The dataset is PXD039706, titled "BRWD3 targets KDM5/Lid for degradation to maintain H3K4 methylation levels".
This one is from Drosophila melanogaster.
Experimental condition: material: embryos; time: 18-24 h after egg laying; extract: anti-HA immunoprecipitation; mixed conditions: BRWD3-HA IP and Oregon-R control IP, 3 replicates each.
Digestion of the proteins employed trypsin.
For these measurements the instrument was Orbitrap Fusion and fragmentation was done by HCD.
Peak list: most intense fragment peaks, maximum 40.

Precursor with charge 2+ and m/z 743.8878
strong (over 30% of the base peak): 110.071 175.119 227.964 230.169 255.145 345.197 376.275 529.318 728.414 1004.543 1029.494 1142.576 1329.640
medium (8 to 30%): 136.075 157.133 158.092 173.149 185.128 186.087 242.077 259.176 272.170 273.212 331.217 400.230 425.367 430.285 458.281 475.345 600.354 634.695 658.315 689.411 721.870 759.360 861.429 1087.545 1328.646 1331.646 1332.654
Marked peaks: y1 175.119; y2 272.170; y3 400.230; y5 658.315; y6 759.360; y9 1029.494; y10 1142.576; b1 345.197; b2 458.281; b3 529.318; b4 600.354; b5 728.414; b8 1087.545; y1-NH3 158.092; y2-NH3 255.145; a2 430.285; int LA-CO 157.133; int LA 185.128; cleaved tag 230.169
Top candidate: [TMT6plex]-DLAAQTEEQPR (99%)
Modified residues: a TMT 6/10/11-plex tag on the N-terminus | Formula: C59[13C]4H104N17[15N]O23 | Calculated mass: 1485.7626 Da | Error: -1.1 ppm | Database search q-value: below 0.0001 | Order not fixed by the main ion series: none